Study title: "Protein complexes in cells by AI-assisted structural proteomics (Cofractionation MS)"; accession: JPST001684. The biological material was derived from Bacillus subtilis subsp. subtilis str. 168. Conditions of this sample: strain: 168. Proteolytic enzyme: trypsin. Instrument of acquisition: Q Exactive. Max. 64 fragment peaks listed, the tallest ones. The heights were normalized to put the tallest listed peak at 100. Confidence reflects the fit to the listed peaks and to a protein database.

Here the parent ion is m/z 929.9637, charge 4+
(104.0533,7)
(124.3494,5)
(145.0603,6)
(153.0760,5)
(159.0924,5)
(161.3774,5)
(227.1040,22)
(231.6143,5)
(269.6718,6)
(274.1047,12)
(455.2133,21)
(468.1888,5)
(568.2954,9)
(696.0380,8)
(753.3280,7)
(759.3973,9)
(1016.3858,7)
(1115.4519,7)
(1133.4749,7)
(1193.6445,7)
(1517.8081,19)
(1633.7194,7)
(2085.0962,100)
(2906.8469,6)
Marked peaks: 1517.8081 -> y13, 759.3973 -> y13 2+, 2085.0962 -> y18, 1133.4749 -> b9, 1016.3858 -> b8-H2O, 1115.4519 -> b9-H2O, 145.0603 -> int SG, 227.1040 -> int PE, 274.1047 -> int SGE, 455.2133 -> int PELD, 568.2954 -> int PELDL, 104.0533 -> immonium M, 159.0924 -> immonium W
ID: EHEAYWMSVLSGELPELDLPLDYARPPVQSFK
ID confidence: uncertain, 60%
Other possibilities: another sequence or form (uncertain, 40%)